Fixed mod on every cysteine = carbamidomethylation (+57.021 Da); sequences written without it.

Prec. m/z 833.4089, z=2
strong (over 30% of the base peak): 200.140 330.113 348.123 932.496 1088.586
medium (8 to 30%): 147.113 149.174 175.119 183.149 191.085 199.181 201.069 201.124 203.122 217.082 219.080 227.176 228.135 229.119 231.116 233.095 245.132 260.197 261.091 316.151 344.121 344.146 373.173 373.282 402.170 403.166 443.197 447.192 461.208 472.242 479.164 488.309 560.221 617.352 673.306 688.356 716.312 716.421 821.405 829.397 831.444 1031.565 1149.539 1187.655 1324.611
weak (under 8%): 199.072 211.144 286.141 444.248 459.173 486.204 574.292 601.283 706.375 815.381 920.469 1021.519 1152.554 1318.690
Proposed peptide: MSEMVGVTDVEDIIK, tentative; alternatively MSEMVGVTDVEDLIK, tentative
Mass alone cannot separate the I and L versions.
Marked peaks, taking the likeliest candidate: 147.113 (y1), 191.085 (a2), 199.072 (int SE-H2O), 199.181 (int II-CO), 201.069 (b2-H2O), 201.124 (int VT), 203.122 (int MV-CO), 217.082 (int SE), 219.080 (b2), 227.176 (int II), 229.119 (int VE), 231.116 (int MV), 233.095 (int EM-CO), 260.197 (y2), 261.091 (int EM), 316.151 (int VTD), 330.113 (b3-H2O), 344.146 (int DVE), 348.123 (b3), 373.173 (int GVTD), 373.282 (y3), 447.192 (int SEMV), 459.173 (int DVED), 479.164 (b4), 488.309 (y4), 560.221 (b5-H2O), 617.352 (y5), 716.312 (b7-H2O), 716.421 (y6), 831.444 (y7), 932.496 (y8), 1031.565 (y9), 1088.586 (y10), 1187.655 (y11), 1318.690 (y12)

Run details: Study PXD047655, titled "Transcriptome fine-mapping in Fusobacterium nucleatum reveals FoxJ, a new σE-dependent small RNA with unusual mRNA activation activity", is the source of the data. The sample material stems from Fusobacterium nucleatum subsp. nucleatum ATCC 23726. The sample: strain: ATCC 23726; material: cells; genome: NZ_CP028109.1. Protein digestion was performed with trypsin. Mass spectrometer Orbitrap Fusion, fragmentation HCD.